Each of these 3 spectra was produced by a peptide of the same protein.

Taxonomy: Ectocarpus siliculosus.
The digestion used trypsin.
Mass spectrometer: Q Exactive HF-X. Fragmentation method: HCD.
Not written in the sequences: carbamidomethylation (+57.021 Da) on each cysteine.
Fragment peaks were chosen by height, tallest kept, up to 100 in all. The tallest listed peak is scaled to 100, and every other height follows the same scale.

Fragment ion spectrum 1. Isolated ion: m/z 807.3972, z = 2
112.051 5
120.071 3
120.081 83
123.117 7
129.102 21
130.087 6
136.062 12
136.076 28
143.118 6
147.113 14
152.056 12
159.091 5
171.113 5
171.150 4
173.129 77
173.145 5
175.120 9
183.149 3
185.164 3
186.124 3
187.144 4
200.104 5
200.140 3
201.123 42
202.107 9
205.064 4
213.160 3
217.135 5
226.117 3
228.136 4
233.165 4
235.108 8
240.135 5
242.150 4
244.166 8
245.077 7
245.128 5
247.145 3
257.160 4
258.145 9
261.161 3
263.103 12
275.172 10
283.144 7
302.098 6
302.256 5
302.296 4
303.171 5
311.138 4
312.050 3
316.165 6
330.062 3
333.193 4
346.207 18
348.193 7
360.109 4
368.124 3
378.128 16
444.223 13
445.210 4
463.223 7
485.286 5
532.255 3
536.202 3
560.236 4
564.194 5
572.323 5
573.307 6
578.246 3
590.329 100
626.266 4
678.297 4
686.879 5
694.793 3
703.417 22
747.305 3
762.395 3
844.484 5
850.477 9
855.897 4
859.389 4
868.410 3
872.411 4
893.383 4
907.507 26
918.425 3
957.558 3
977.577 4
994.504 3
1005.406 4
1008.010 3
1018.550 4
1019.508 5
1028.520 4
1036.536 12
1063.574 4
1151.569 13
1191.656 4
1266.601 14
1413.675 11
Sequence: SLFDDEGFLPFAQK - confident, 99%
Assigned peaks:
- 590.329: y5
- 120.081: immonium F
- 173.129: a2
- 201.123: b2
- 907.507: y8
- 703.417: y6
- 129.102: y1-H2O
- 346.207: y3
- 378.128: int(FDD)
- 1266.601: y11
- 147.113: y1
- 444.223: int(PFAQ)
- 1151.569: y10
- 1036.536: y9
- 263.103: int(FD)
- 1413.675: y12
- 275.172: y2
- 258.145: y2-NH3
- 850.477: y7
- 235.108: int(FD-CO)
- 348.193: b3
- 463.223: b4
- 245.077: int(DE)
- 302.098: int(DEG)
- 573.307: y5-NH3
- 130.087: y1-NH3
- 316.165: int(PFA)
- 217.135: int(PF-CO)
- 200.104: int(AQ)
- 1019.508: y9-NH3
- 245.128: int(PF)
- 1018.550: y9-H2O
- 257.160: y2-H2O
- 233.165: int(LF-CO)
- 445.210: b4-H2O
- 560.236: b5-H2O
- 893.383: b8-H2O
- 261.161: int(LF)
- 578.246: b5

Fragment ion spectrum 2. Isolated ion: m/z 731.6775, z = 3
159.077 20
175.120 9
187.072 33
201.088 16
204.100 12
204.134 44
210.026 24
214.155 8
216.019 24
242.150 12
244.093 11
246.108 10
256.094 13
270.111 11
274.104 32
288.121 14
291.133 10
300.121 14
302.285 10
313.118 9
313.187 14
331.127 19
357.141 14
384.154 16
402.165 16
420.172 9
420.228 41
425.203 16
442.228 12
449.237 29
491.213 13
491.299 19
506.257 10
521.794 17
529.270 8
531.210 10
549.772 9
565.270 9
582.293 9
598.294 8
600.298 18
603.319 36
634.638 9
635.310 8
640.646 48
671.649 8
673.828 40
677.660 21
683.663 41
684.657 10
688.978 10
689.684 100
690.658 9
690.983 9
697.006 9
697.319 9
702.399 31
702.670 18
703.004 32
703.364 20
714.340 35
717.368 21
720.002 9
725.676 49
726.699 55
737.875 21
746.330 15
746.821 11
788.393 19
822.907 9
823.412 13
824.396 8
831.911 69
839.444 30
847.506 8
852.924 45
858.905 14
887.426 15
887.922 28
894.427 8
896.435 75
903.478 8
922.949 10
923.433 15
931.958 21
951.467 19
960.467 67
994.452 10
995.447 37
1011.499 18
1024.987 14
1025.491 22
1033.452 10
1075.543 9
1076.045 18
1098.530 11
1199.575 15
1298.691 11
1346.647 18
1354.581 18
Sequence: SGEGAESTKFTSGDHVARGDGK - confident, 99%
Assigned peaks:
- 896.435: y17++
- 831.911: y16++
- 960.467: y19++
- 725.676: precursor-H2O+++
- 640.646: y19+++
- 204.134: y2
- 420.228: y8++
- 683.663: y20+++
- 673.828: y13++
- 995.447: b20++
- 603.319: y6
- 187.072: int(GE)
- 274.104: b3
- 703.004: y21+++ iso1
- 702.399: y7
- 839.444: y8
- 887.922: y17-NH3++
- 1025.491: y20++ iso1
- 737.875: y14++
- 931.958: y18++
- 159.077: int(GE-CO)
- 788.393: y15++
- 331.127: b4
- 951.467: y19-H2O++
- 702.670: y21+++
- 1354.581: b14
- 1346.647: y13
- 600.298: y12++
- 1011.499: y10
- 201.088: int(AE)
- 402.165: b5
- 384.154: b5-H2O
- 1199.575: y12
- 923.433: y18-NH3++
- 746.330: b15++
- 887.426: y17-H2O++
- 1024.987: y20++
- 288.121: int(AES)
- 256.094: b3-H2O
- 823.412: y16-NH3++
- 270.111: int(AES-H2O)
- 1098.530: y11
- 244.093: int(GEG)
- 506.257: y10++
- 246.108: a3
- 994.452: b10
- 531.210: b6
- 922.949: y18-H2O++
- 549.772: y11++
- 313.118: b4-H2O
- 822.907: y16-H2O++

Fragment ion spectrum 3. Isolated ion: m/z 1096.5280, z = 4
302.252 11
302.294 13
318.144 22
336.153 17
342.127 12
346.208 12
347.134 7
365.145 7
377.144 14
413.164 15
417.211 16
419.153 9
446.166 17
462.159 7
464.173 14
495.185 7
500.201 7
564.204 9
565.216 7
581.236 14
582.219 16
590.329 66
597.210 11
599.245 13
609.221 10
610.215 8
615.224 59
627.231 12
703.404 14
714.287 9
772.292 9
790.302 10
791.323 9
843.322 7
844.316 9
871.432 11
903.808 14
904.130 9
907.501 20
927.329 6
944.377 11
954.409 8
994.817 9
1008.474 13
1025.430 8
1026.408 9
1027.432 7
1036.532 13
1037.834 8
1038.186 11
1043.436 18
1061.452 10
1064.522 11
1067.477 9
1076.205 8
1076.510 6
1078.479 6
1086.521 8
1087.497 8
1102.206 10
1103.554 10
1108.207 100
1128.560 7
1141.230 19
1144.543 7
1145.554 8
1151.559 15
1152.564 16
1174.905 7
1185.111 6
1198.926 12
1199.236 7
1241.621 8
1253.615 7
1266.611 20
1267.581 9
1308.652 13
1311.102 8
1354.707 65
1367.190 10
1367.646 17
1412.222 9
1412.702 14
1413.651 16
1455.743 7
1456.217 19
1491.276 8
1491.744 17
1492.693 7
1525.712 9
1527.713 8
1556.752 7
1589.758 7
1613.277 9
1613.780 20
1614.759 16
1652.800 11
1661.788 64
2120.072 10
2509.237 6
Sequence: FDNSYYATVPDEASDPELLKLGTDKSLFDDEGFLPFAQK - confident, 99%
Assigned peaks:
- 1108.207: y30+++
- 590.329: y5
- 1354.707: y24++
- 1661.788: y30++
- 615.224: int(PDEASD)
- 318.144: int(YAT-H2O)
- 1613.780: y14
- 907.501: y8
- 1266.611: y11
- 1141.230: y31+++
- 1043.436: b9-H2O
- 336.153: int(YAT)
- 446.166: b4-H2O
- 1413.651: y12
- 1152.564: y10 iso1
- 1151.559: y10
- 413.164: int(PDEA)
- 703.404: y6
- 377.144: b3
- 464.173: b4
- 1412.702: y38+++
- 1036.532: y9
- 599.245: a5
- 342.127: int(PDE)
- 627.231: b5
- 346.208: y3
- 1064.522: y19++
- 1652.800: y30-H2O++
- 944.377: b8-H2O
- 871.432: y15++
- 790.302: b6
- 609.221: b5-H2O
- 1061.452: b9
- 1412.222: y25++
- 1613.277: y29++
- 772.292: b6-H2O
- 844.316: b7-NH3
- 1491.276: y27++
- 610.215: b5-NH3
- 347.134: int(NSY-H2O)
- 1455.743: y26++
- 843.322: b7-H2O
- 365.145: int(NSY)
- 1174.905: y32+++
- 1128.560: y20++
- 1185.111: y21++

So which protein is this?
L-ascorbate peroxidase (APX, D7G168).

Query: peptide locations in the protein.
SGEGAESTKFTSGDHVARGDGK (267-288), FDNSYYATVPDEASDPELLKLGTDKSLFDDEGFLPFAQK (306-344), SLFDDEGFLPFAQK (331-344).

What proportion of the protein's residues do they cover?
Covered: 61 of 378 residues = 16%.